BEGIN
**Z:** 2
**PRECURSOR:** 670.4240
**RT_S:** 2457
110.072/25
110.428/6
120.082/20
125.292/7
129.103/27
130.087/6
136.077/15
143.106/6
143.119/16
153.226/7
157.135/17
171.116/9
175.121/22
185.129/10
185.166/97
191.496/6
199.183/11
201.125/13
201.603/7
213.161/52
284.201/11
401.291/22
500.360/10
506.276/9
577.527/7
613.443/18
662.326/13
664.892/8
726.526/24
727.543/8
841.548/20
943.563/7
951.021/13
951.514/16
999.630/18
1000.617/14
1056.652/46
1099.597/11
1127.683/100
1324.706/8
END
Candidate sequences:
1) VLAGGTDLLVLLR (99%)
Molecular formula: C61H110N16O17; Calculated mass: 1338.8235 Da; Precursor mass error: +7.4 ppm; Matched intensity: 61%; Protein match: CO dehydrogenase flavoprotein C-terminal domain (DEACI_1595, A0A8S0WFD6); Residues: 29-41; Species: Acididesulfobacillus acetoxydans; Neutral mass: 1338.833 Da; Stretches of unproven order: V1-L2, G5-T6
Assignments:
- 1127.683: y11
- 185.166: a2
- 213.161: b2
- 1056.652: y10
- 726.526: y6
- 401.291: y3
- 175.121: y1
- 841.548: y7
- 613.443: y5
- 999.630: y9
- 157.135: int LA-28
- 284.201: b3
- 185.129: int LA
- 500.360: y4

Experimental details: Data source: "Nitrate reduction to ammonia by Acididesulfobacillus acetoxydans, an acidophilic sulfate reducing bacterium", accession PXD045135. organism=Acididesulfobacillus acetoxydans. Proteolysis was carried out with trypsin. Fragment spectra were generated by HCD and measured on Orbitrap Exploris 480.